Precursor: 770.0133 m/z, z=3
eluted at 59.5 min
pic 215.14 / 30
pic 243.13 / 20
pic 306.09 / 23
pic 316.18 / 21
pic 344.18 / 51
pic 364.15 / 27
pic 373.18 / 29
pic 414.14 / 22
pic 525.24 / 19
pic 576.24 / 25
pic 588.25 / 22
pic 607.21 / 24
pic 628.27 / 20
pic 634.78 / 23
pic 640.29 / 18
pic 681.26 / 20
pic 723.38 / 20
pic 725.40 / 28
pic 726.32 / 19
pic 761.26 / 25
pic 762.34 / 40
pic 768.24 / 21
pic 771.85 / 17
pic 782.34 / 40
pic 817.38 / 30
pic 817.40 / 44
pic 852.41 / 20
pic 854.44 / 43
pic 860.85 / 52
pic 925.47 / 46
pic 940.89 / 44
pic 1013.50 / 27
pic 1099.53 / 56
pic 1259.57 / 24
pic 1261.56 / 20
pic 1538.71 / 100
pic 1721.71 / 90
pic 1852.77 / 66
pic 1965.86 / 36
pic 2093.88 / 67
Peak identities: a3 at 316.18 | b3 at 344.18 | y6 at 725.40 | y7 at 854.44 | y8 at 925.47 | y10 at 1099.53 | y11 at 1259.57 | y18 at 2093.88
Peptide matches:
1. TLEIMSDC[Carbamidomethyl]VC[Carbamidomethyl]SSAENLHDVK [0.90]
Modifications: carbamidomethylation on C8 and carbamidomethylation on C10
Molecular formula: C93H154N26O36S3
Theoretical neutral mass: 2307.0181 Da
Error: -0.0 ppm
Bonds covered: 7 of 19
Protein: T-complex protein 1 subunit theta (cct8, A0A8C9YTV4)

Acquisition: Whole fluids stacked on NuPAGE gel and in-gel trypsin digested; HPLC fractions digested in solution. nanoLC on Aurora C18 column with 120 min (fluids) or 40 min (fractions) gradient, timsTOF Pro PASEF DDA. Proteins were digested with trypsin. Data were collected on timsTOF Pro.